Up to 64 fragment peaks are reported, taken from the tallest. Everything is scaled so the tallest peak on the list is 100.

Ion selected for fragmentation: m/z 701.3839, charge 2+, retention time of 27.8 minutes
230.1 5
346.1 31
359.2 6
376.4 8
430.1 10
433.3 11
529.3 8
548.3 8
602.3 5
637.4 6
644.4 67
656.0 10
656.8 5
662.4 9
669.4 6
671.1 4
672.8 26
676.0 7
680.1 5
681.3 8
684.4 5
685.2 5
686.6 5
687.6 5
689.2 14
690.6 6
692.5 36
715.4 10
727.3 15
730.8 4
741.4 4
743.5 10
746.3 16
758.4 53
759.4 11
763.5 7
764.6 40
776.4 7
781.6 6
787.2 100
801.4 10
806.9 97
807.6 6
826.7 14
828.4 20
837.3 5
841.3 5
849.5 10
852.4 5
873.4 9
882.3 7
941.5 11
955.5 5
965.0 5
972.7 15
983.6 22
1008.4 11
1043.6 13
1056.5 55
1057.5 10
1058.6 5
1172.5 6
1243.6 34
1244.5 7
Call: (+229.16)-EAVDALLDNGR 99%
Mods: a TMT 6/10/11-plex tag on the N-terminus
Elemental formula: C56[13C]4H101N16[15N]O21
Error: +5.0 ppm
Backbone bonds with an ion: 8 of 10
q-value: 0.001
Taxon: Escherichia coli
Neutral mass: 1400.753 Da
Order not shown by the fragments: N9-R11
What each peak is:
230.1 5 ?
346.1 31 y3
359.2 6 b1
376.4 8 ?
430.1 10 b2
433.3 11 ?
529.3 8 b3
548.3 8 ?
602.3 5 ?
637.4 6 ?
644.4 67 b4
656.0 10 ?
656.8 5 ?
662.4 9 ?
669.4 6 y6-H2O
671.1 4 ?
672.8 26 ?
676.0 7 ?
680.1 5 ?
681.3 8 ?
684.4 5 ?
685.2 5 ?
686.6 5 ?
687.6 5 ?
689.2 14 ?
690.6 6 ?
692.5 36 precursor-H2O++
715.4 10 b5
727.3 15 ?
730.8 4 ?
741.4 4 y7-NH3
743.5 10 ?
746.3 16 ?
758.4 53 y7
759.4 11 y7 M+1
763.5 7 ?
764.6 40 ?
776.4 7 ?
781.6 6 ?
787.2 100 ?
801.4 10 ?
806.9 97 ?
807.6 6 ?
826.7 14 ?
828.4 20 b6
837.3 5 ?
841.3 5 ?
849.5 10 ?
852.4 5 ?
873.4 9 y8
882.3 7 ?
941.5 11 b7
955.5 5 y9-NH3
965.0 5 ?
972.7 15 y9
983.6 22 ?
1008.4 11 ?
1043.6 13 y10
1056.5 55 b8
1057.5 10 b8 M+1
1058.6 5 ?
1172.5 6 ?
1243.6 34 ?
1244.5 7 ?

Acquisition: The analysed material came from Escherichia coli. Protein digestion was performed with trypsin. Acquired on Orbitrap Fusion with CID. The fragment scans are low resolution (about ±0.5 m/z).